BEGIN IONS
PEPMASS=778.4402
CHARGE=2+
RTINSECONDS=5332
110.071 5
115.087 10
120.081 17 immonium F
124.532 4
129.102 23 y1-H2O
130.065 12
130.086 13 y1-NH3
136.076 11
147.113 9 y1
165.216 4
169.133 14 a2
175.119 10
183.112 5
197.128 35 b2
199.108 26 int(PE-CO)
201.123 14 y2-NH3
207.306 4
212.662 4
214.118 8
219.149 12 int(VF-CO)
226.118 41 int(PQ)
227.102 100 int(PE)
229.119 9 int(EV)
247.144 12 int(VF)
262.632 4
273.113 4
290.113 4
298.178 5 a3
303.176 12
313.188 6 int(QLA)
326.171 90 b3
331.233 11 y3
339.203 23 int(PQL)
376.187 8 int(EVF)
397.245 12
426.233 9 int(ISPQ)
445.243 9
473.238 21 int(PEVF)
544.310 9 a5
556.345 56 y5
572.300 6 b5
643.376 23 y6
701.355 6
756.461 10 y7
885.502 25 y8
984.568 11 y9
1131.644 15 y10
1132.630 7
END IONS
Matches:
1. VPEVFVEISPQLAK, 99%
Mods: none | Monoisotopic mass: 1554.8657 Da | Cleavages seen: 10 of 13 | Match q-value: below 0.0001 | Protein: Formate dehydrogenase, alpha subunit (BG04_2031, A0A0B6AIB3) | Location: 851-864 | Protein's organism: Priestia megaterium | Precursor neutral mass: 1554.866 Da | Residues the ladder does not order: V1-P2, P10-Q11, L12-A13

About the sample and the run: The origin of the sample is Priestia megaterium NBRC 15308 = ATCC 14581. Proteomic analysis of Priestia megaterium cells on a Q Exactive mass spectrometer. Sample details: strain: NBRC 15308 (ATCC 14581). Digestion enzyme: trypsin. MS used: Q Exactive.